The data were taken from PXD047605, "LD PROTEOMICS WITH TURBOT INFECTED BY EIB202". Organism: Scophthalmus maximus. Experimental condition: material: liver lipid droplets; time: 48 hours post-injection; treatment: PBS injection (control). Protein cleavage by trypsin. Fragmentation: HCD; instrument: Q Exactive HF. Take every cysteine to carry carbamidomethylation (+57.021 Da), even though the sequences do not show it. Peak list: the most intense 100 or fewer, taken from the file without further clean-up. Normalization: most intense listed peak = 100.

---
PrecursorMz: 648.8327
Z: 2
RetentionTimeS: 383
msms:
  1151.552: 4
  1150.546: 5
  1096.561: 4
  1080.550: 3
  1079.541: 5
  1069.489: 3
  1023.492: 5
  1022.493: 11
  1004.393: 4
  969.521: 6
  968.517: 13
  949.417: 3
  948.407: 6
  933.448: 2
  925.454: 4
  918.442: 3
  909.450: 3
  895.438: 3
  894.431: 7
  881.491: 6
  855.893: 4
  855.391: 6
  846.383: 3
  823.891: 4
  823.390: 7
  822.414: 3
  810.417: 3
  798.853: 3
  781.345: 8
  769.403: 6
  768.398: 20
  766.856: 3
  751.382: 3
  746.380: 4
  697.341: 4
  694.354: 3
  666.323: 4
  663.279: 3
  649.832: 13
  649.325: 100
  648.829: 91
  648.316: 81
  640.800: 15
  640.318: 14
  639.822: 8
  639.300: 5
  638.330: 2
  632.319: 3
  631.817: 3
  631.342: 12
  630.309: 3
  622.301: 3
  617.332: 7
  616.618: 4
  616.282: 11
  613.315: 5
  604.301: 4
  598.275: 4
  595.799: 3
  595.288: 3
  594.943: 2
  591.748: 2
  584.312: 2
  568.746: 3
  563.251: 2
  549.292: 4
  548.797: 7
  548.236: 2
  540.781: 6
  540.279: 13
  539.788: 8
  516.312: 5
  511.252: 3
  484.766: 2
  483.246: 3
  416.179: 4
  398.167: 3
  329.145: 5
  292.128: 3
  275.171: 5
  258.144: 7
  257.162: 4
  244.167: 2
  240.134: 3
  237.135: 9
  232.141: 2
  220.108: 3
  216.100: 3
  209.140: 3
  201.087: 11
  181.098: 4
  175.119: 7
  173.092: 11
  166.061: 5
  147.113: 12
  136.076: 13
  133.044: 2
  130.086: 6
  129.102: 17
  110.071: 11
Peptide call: AEQSLHDLQQK - 0.99
Formula: C54H89N17O20 | Theoretical neutral mass: 1295.6470 Da | Explained intensity: 63% | Bond coverage: 10 of 10 | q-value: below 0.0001 | Precursor neutral mass: 1295.651 Da
Fragment assignments: 147.113 (y1); 275.171 (y2); 516.312 (y4); 631.342 (y5); 768.398 (y6); 881.491 (y7); 968.517 (y8); 484.766 (y8^2+); 1096.561 (y9); 548.797 (y9^2+); 613.315 (y10^2+); 201.087 (b2); 329.145 (b3); 416.179 (b4); 666.323 (b6); 781.345 (b7); 894.431 (b8); 1022.493 (b9); 1150.546 (b10); 129.102 (y1-18); 130.086 (y1-17); 257.162 (y2-18); 258.144 (y2-17); 751.382 (y6-17); 1079.541 (y9-17); 539.788 (y9-18^2+); 540.279 (y9-17^2+); 604.301 (y10-18^2+); 398.167 (b4-18); 511.252 (b5-18); 173.092 (a2); 638.330 (a6); 639.822 (prec-18^2+); 640.318 (prec-17^2+); 648.829 (prec^2+); 216.100 (int QS); 110.071 (Imm-H); 540.781 (y9-17^2+ isotope); 649.325 (prec^2+ isotope); 649.832 (prec^2+ 2nd isotope); 769.403 (y6 isotope); 895.438 (b8 isotope); 969.521 (y8 isotope); 1023.492 (b9 isotope); 1080.550 (y9-17 isotope); 1151.552 (b10 isotope)
Probable second peptide in the scan: VHLENM[Oxidation]GSHDIVDGNHR/3 at m/z 649.30, with 175.119 (y1); 237.135 (b2); 483.246 (y4); 697.341 (y6); 810.417 (y7); 925.454 (y8)